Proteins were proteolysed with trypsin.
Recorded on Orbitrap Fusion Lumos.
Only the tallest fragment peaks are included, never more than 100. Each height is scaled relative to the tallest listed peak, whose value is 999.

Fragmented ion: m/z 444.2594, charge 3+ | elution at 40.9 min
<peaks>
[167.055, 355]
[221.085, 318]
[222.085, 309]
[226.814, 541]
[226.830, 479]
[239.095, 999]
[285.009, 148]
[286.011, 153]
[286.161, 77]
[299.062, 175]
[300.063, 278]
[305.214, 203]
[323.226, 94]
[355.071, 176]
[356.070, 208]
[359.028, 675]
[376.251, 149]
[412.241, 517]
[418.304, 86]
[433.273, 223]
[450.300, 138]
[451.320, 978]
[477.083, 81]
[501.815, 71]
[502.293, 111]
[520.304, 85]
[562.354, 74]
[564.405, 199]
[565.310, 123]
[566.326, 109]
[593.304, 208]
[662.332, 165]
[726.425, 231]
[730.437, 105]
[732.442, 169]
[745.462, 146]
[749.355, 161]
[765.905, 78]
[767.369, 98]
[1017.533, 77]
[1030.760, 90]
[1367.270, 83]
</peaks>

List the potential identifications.
(+304.21)-AGC(+57.02)SSIK(+304.21) (probable, 95%)

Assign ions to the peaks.
305.214 -> whole tag, 376.251 -> b1, 433.273 -> b2, 451.320 -> y1, 564.405 -> y2, 565.310 -> a3, 593.304 -> b3, 662.332 -> b4-H2O, 749.355 -> b5-H2O, 767.369 -> b5

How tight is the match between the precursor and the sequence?
Error in ppm: -0.6 (calculated m/z 444.2597).